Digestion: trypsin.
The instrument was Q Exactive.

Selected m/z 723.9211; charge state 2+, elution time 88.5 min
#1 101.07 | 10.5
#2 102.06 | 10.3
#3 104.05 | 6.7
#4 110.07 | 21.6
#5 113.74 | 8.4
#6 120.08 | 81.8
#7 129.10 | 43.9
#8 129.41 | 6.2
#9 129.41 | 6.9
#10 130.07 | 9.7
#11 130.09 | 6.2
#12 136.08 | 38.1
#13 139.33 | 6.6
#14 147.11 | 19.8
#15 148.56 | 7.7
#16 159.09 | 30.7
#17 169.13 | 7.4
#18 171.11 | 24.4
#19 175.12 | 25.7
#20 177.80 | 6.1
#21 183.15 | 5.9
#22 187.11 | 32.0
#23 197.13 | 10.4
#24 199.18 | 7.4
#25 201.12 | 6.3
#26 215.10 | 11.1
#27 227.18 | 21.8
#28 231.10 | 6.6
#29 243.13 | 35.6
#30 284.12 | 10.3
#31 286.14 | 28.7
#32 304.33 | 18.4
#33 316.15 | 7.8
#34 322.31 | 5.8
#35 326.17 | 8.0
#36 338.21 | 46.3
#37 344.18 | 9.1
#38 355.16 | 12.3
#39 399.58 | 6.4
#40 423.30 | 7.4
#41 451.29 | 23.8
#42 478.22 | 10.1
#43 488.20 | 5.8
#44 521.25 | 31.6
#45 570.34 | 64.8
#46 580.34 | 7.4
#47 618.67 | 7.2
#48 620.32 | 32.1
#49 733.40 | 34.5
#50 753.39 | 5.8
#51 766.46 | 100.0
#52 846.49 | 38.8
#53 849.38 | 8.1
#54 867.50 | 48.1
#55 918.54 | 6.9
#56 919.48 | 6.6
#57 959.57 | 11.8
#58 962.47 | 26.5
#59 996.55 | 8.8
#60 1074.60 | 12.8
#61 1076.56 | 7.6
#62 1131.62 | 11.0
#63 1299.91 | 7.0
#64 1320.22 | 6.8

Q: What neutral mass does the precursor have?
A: (m/z − 1.00728) × 2 = 1445.828 Da.

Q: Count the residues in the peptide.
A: Residues: 13.

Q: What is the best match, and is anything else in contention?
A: (pyro)-QLLLETPVPVAQR (99%)

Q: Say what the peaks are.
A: 766.46 [y7] | 570.34 [y5] | 867.50 [y8] | 338.21 [b3] | 175.12 [y1] | 451.29 [b4] | 101.07 [imm. Q] | 197.13 [a2] | 102.06 [imm. E] | 344.18 [int LET] | 996.55 [y9] | 326.17 [int LET-H2O] | 580.34 [b5] | 423.30 [a4]
Likely interfering peptide: SDIGDILLVGGMTR (2+), giving 316.15 [b3] | 488.20 [b5] | 521.25 [y5] | 620.32 [y6] | 733.40 [y7] | 846.49 [y8] | 959.57 [y9] | 1074.60 [y10] | 1131.62 [y11]